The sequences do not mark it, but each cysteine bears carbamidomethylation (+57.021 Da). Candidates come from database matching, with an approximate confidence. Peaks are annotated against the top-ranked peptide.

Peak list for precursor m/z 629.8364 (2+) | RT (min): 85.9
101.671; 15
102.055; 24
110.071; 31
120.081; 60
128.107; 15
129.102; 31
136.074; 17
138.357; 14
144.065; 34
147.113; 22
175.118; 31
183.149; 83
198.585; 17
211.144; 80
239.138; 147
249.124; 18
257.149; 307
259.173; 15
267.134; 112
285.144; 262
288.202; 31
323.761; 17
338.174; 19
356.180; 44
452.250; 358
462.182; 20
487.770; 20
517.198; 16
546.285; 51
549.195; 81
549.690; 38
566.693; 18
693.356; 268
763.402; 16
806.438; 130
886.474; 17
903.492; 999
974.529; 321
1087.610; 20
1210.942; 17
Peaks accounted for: [(175.118, "y1 +R"), (288.202, "y2 +L"), (546.285, "y4 +EE"), (693.356, "y5 +F"), (806.438, "y6 +L"), (903.492, "y7 +P"), (452.250, "y7^2+"), (974.529, "y8 +A"), (487.770, "y8^2+"), (1087.610, "y9 +L"), (285.144, "b2 +(ac)-EL"), (356.180, "b3 +A"), (267.134, "b2-18"), (338.174, "b3-18"), (144.065, "a1"), (257.149, "a2"), (183.149, "PL-28 internal"), (211.144, "PL internal"), (102.055, "imm. E"), (120.081, "imm. F")]
Plausible peptides:
#1 (ac)-ELAPLFEELR, firm
Elemental formula: C58H91N13O18
Precursor mass error: -1.8 ppm
Backbone bonds with an ion: 8 of 9
Source protein: Ragulator complex protein LAMTOR3 (LAMTOR3, Q9UHA4)
Taxon: Homo sapiens
Neutral mass: 1257.658 Da
Residues the ladder does not order: none

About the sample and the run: The sample was taken from Homo sapiens. Protease for the digest: trypsin. The data were collected using HCD fragmentation.